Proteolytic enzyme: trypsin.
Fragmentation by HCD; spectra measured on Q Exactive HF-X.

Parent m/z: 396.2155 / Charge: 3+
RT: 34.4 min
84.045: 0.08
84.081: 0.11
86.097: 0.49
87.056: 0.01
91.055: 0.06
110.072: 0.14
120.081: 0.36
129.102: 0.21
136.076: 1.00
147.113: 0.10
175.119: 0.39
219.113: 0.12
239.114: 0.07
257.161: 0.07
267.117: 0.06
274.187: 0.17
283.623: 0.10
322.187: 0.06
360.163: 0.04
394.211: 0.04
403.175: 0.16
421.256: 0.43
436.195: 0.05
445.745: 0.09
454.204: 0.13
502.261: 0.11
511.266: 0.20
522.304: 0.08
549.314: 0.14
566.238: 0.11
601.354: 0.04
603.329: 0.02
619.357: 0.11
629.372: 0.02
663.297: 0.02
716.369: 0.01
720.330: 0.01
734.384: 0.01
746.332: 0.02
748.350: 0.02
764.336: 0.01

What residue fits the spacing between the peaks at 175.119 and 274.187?
The residue mass of valine (V) is 99.068, which matches the gap of 99.068.

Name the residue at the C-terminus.
Arginine, written R.

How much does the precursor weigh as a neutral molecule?
1185.625 Da, obtained as 3 × (m/z − 1.00728).

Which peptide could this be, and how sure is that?
1. THSQLAQFVR | 99%

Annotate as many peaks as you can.
* 84.045 = immonium Q-NH3
* 86.097 = immonium L/I
* 110.072 = immonium H
* 120.081 = immonium F
* 175.119 = y1
* 239.114 = b2
* 257.161 = y2-NH3
* 274.187 = y2
* 421.256 = y3
* 436.195 = b4-H2O
* 454.204 = b4
* 549.314 = y4
* 603.329 = y5-NH3
Probably co-isolated: YMRDPTFVR, 3+, precursor 395.53. Ions: y4 522.304, b4 566.238, y5 619.357, y6 734.384, b6 764.336